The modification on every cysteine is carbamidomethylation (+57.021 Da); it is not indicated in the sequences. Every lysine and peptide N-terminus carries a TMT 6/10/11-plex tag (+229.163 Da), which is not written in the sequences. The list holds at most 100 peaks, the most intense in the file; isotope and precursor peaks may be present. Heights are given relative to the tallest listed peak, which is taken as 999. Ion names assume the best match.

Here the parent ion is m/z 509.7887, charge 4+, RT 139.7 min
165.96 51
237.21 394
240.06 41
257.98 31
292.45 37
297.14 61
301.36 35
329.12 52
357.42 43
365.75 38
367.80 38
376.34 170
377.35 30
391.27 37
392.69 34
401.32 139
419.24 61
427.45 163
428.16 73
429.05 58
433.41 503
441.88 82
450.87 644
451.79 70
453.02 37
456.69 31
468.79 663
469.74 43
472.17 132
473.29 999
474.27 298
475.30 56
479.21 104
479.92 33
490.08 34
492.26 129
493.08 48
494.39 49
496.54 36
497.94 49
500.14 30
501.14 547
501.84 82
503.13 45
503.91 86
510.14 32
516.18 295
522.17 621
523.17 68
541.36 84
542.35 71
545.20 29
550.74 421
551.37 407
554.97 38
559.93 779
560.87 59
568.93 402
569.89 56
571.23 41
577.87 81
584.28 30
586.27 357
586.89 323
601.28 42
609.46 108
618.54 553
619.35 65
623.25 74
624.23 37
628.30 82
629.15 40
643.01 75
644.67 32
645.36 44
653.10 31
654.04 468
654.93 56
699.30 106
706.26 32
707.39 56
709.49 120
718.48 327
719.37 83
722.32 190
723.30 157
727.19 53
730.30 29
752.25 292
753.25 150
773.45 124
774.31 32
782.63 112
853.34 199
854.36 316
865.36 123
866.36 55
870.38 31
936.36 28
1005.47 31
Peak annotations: 473.29 y2, 559.93 b8-18^2, 450.87 y6^2, 618.54 b9^2, 654.04 b10^2, 550.74 y8^2, 568.93 b8^2, 237.21 y2^2, 586.27 y9^2, 718.48 b11^2, 474.27 y2 13C, 752.25 b4, 853.34 y13^2, 376.34 y1, 753.25 b4 13C, 401.32 y5^2, 773.45 b12-18^2, 865.36 b5, 709.49 b11-18^2, 782.63 b12^2, 609.46 b9-18^2, 643.01 y10^2, 623.25 b3, 707.39 y11^2, 866.36 b5 13C, 494.39 b2, 601.28 y3, 624.23 b3 13C, 377.35 y1 13C, 730.30 y4, 936.36 b6
Ranking:
1. TYEEIASLVAEQPK: confident
Precursor mass error: +0.7 ppm; Bond coverage: 12 of 13; Species: Homo sapiens; Observed mass: 2035.126 Da; Order taken from the database: S7-L8

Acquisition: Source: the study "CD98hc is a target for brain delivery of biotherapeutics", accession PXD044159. The origin of the sample is Homo sapiens. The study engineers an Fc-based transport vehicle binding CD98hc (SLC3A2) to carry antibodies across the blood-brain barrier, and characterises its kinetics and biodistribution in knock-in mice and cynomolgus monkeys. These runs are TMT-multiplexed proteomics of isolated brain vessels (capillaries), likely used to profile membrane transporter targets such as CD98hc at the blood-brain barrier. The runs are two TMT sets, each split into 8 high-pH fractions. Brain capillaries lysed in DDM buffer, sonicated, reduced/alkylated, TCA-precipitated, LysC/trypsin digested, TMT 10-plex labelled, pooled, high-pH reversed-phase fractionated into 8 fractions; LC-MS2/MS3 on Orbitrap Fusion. Cleavage enzyme: trypsin. MS/MS on Orbitrap Fusion, fragmentation by CID. Expect fragment mass errors of up to 0.5 m/z.